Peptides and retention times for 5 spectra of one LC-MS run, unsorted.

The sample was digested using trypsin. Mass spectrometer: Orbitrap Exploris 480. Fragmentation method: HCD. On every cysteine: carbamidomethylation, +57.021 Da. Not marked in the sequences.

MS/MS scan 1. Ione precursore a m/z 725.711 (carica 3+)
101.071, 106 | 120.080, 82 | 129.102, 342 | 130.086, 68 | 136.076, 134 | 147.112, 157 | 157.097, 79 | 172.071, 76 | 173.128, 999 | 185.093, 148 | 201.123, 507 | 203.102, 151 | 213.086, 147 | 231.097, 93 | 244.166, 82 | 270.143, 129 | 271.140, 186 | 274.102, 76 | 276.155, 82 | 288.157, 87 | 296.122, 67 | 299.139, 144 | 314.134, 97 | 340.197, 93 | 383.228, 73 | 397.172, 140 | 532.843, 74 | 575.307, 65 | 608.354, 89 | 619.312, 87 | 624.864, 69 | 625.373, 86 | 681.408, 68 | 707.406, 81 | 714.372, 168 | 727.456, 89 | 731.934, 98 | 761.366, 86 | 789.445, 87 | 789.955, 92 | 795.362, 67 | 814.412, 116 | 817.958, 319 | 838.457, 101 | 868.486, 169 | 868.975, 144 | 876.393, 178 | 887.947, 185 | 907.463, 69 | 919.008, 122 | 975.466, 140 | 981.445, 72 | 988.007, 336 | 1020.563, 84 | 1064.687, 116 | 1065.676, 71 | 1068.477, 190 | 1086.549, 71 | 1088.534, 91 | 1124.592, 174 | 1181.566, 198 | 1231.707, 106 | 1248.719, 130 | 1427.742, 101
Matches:
- TVSLFAEPNKIVDADEAVEK: 0.99
Ions assigned:
- 147.112: y1
- 276.155: y2
- 575.307: y5
- 761.366: y7
- 876.393: y8
- 975.466: y9
- 1088.534: y10
- 1427.742: y13
- 714.372: y13(2+)
- 814.412: y15(2+)
- 887.947: y16(2+)
- 988.007: y18(2+)
- 201.123: b2
- 288.157: b3
- 129.102: y1-H2O
- 130.086: y1-NH3
- 270.143: b3-H2O
- 383.228: b4-H2O
- 173.128: a2
- 340.197: PNK internal
- 120.080: immonium F
Elution time: 92.6 minutes

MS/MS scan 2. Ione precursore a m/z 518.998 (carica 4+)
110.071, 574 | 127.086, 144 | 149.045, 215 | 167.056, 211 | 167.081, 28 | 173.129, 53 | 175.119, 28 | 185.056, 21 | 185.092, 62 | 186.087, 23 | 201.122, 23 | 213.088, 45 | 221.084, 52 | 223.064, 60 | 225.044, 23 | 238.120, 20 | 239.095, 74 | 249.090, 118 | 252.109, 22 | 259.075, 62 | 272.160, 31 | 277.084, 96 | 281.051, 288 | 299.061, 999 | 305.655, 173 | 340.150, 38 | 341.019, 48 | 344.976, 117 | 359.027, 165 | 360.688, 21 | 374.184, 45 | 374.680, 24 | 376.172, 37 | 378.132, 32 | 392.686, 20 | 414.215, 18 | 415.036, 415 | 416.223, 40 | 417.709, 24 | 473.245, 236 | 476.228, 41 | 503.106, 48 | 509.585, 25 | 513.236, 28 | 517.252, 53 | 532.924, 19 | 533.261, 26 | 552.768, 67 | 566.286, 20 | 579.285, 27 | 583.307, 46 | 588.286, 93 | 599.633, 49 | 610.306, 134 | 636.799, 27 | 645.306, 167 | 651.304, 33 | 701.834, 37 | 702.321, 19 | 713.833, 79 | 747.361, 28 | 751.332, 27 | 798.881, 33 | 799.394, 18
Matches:
- M[+15.9949]ETVAVHNAANATHHGGPSR: 0.99
Ions assigned:
- 175.119: y1
- 416.223: y4
- 473.245: y5
- 610.306: y6
- 305.655: y6(2+)
- 747.361: y7
- 374.184: y7(2+)
- 517.252: y10(2+)
- 552.768: y11(2+)
- 588.286: y12(2+)
- 645.306: y13(2+)
- 713.833: y14(2+)
- 476.228: y14(3+)
- 798.881: y16(2+)
- 532.924: y16(3+)
- 599.633: y18(3+)
- 277.084: b2
- 378.132: b3
- 392.686: b7(2+)
- 579.285: y12-H2O(2+)
- 636.799: y13-NH3(2+)
- 213.088: b2-CH4SO
- 259.075: b2-H2O
- 583.307: b6-CH4SO
- 249.090: a2
- 252.109: HGG internal
- 272.160: TVA internal
- 376.172: THH internal
- 110.071: immonium H
- 533.261: y16(3+)+i
Elution time: 35.1 minutes

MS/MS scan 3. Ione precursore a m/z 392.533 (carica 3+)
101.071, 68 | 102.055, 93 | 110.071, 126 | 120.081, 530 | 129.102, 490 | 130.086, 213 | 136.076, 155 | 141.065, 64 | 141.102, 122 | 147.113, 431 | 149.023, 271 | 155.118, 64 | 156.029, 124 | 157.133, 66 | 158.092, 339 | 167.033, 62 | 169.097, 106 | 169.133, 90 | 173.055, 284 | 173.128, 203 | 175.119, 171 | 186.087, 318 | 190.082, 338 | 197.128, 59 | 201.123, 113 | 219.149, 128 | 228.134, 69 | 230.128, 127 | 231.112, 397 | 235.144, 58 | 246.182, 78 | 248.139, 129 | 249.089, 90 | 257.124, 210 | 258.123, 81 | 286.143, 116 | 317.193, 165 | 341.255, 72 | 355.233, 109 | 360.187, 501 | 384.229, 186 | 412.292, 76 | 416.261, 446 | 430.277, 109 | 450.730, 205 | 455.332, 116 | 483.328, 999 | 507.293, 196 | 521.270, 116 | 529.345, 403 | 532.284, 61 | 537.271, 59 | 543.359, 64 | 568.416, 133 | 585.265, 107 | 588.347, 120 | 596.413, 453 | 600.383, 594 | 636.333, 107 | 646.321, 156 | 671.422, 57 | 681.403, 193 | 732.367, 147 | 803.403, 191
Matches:
- QFPAAEHTFK: 0.99
Ions assigned:
- 147.113: y1
- 532.284: y4
- 732.367: y6
- 803.403: y7
- 450.730: y8(2+)
- 129.102: y1-H2O
- 130.086: y1-NH3
- 258.123: b2-H2O
- 101.071: a1
- 248.139: a2
- 102.055: immonium E
- 110.071: immonium H
- 120.081: immonium F
Elution time: 47.8 minutes

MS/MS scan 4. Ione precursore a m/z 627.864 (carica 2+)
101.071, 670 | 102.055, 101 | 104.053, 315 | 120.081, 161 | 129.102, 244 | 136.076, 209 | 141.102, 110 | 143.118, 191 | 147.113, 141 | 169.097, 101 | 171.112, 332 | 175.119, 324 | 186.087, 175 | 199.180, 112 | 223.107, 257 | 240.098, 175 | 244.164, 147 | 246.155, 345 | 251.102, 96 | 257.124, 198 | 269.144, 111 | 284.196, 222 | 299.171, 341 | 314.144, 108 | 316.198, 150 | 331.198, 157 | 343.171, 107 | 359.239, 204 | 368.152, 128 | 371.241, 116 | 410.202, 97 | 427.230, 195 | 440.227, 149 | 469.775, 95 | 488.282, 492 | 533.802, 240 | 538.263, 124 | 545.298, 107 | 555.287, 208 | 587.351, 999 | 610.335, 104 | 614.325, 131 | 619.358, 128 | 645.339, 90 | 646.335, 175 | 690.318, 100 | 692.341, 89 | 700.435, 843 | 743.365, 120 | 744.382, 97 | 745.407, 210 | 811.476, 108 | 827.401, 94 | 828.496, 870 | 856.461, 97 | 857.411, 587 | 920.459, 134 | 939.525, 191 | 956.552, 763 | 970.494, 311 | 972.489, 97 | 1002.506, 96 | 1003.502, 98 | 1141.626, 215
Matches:
- LGQQQIVEIAR: 0.99
Ions assigned:
- 175.119: y1
- 246.155: y2
- 359.239: y3
- 488.282: y4
- 587.351: y5
- 700.435: y6
- 828.496: y7
- 956.552: y8
- 1141.626: y10
- 171.112: b2
- 299.171: b3
- 427.230: b4
- 555.287: b5
- 939.525: y8-NH3
- 469.775: y8-H2O(2+)
- 533.802: y9-H2O(2+)
- 410.202: b4-NH3
- 538.263: b5-NH3
- 143.118: a2
- 186.087: GQ internal
- 257.124: QQ internal
- 314.144: GQQ internal
- 101.071: immonium Q
- 102.055: immonium E
Probably co-isolated: LGIINENEPVR (2+, m/z 627.35): b3 284.196, y3 371.241, y5 614.325, y6 743.365, y7 857.411, y8 970.494
Elution time: 69.9 minutes

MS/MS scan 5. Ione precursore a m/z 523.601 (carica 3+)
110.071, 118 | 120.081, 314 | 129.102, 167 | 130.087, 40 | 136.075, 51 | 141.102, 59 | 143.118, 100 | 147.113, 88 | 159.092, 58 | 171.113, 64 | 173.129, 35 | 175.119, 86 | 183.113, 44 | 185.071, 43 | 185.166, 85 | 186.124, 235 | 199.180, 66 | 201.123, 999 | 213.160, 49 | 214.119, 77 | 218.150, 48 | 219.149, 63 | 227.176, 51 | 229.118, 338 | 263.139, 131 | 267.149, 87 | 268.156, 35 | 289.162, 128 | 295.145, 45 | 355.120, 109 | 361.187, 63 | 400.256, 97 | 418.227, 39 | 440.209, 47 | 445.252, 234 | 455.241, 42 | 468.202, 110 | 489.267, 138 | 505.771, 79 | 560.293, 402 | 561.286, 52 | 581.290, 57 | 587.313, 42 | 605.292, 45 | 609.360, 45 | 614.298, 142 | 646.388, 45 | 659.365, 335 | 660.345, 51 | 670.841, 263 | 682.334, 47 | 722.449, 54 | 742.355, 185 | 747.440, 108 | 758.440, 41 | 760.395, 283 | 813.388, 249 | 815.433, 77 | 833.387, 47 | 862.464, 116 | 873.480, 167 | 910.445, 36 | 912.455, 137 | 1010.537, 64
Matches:
- DLLGCHLTVDGVGGR: 0.99
Ions assigned:
- 175.119: y1
- 289.162: y3
- 445.252: y5
- 760.395: y8
- 873.480: y9
- 1010.537: y10
- 505.771: y10(2+)
- 614.298: y12(2+)
- 670.841: y13(2+)
- 229.118: b2
- 910.445: b8
- 605.292: y12-H2O(2+)
- 201.123: a2
- 214.119: GVG internal
- 355.120: GCH internal
- 468.202: LGCH internal
- 110.071: immonium H
Probably co-isolated: HFGITADAVVAAAEAK (3+, m/z 524.28): y1 147.113, y2 218.150, y4 418.227, b4 455.241, y5 489.267, b7 742.355, y8 758.440, b8 813.388, b9 912.455
Elution time: 86.0 minutes